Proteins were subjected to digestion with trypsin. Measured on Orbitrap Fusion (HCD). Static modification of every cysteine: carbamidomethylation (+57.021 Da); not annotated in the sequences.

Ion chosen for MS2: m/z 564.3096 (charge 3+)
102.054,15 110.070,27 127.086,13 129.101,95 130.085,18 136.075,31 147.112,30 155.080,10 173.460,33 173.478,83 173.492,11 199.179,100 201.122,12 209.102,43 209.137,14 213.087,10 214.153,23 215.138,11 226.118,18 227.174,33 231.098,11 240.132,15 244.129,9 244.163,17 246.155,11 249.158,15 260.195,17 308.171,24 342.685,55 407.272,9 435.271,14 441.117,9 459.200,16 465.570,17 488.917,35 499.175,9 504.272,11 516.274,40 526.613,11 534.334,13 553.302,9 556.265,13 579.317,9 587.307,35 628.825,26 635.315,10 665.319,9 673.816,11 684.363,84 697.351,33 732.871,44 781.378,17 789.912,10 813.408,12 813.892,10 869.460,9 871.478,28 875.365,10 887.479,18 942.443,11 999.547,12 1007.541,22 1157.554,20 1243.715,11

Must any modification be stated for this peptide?
Modifications to report: none.

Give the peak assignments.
{"199.179": "a2", "129.101": "y1-H2O", "684.363": "y7", "342.685": "y7++", "732.871": "y14++", "209.102": "internal-AH", "516.274": "y5", "488.917": "y14+++", "587.307": "y6", "227.174": "b2", "697.351": "y13++", "147.112": "y1", "110.070": "immonium H", "628.825": "y12++", "308.171": "internal-AHV", "1007.541": "b9", "1157.554": "y11", "130.085": "y1-NH3", "226.118": "internal-PAG", "102.054": "immonium E", "435.271": "b4", "209.137": "b4-H2O++", "127.086": "internal-GP-CO", "534.334": "b5", "813.408": "y8", "526.613": "y15+++", "942.443": "y9", "504.272": "b9++", "155.080": "internal-GP", "407.272": "a4", "244.129": "y2-NH3", "579.317": "b11-H2O++"}

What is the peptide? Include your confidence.
LIAHVSKEEPAGPTNK
Probability: 0.99
Could also be: n/a